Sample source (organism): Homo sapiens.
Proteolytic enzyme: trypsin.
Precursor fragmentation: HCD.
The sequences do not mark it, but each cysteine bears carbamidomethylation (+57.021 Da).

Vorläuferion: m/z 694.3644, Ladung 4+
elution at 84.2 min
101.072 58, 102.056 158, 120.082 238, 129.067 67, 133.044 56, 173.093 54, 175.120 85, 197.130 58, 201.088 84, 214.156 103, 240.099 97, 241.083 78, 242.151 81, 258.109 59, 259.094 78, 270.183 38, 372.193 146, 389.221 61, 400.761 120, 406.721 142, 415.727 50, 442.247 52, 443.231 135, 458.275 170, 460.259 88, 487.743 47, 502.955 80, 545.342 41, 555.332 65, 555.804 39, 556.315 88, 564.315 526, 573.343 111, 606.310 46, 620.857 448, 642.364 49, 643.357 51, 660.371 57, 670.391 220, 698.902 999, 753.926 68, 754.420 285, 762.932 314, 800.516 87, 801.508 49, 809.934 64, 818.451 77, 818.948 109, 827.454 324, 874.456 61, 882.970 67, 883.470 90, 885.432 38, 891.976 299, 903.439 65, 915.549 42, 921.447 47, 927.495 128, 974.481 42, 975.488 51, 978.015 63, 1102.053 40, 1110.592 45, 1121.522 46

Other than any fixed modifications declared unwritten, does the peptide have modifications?
The answer is no.

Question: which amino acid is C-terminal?
R, that is, arginine.

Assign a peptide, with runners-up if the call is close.
QLFALSCTAEEQGVLPDDLSGVIRR
ID confidence: 99%

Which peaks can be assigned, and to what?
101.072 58 a1, 102.056 158 immonium E, 120.082 238 immonium F, 129.067 67 ?, 133.044 56 immonium C(cam), 173.093 54 internal TA, 175.120 85 y1, 197.130 58 ?, 201.088 84 internal AE, 214.156 103 a2, 240.099 97 internal EQ-H2O, 241.083 78 internal EE-H2O, 242.151 81 b2, 258.109 59 internal EQ, 259.094 78 internal EE, 270.183 38 internal GVL, 372.193 146 b3-NH3, 389.221 61 b3, 400.761 120 y7²⁺, 406.721 142 ?, 415.727 50 ?, 442.247 52 b4-H2O, 443.231 135 b4-NH3, 458.275 170 y8²⁺, 460.259 88 b4, 487.743 47 ?, 502.955 80 ?, 545.342 41 ?, 555.332 65 b5-H2O, 555.804 39 y10-NH3²⁺, 556.315 88 b5-NH3, 564.315 526 y10²⁺, 573.343 111 b5, 606.310 46 ?, 620.857 448 y11²⁺, 642.364 49 b6-H2O, 643.357 51 ?, 660.371 57 b6, 670.391 220 y12²⁺, 698.902 999 y13²⁺, 753.926 68 y14-H2O²⁺, 754.420 285 y14-NH3²⁺, 762.932 314 y14²⁺, 800.516 87 y7, 801.508 49 ?, 809.934 64 ?, 818.451 77 y15-H2O²⁺, 818.948 109 y15-NH3²⁺, 827.454 324 y15²⁺, 874.456 61 ?, 882.970 67 y16-H2O²⁺, 883.470 90 y16-NH3²⁺, 885.432 38 ?, 891.976 299 y16²⁺, 903.439 65 b8-H2O, 915.549 42 y8, 921.447 47 b8, 927.495 128 y17²⁺, 974.481 42 b9-H2O, 975.488 51 ?, 978.015 63 y18²⁺, 1102.053 40 ?, 1110.592 45 y10-NH3, 1121.522 46 ?

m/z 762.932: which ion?
The signal at m/z 762.932 corresponds to y14²⁺, namely the last 14 residues (QGVLPDDLSGVIRR), charge 2+.

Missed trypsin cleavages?
The count is 1, after R24.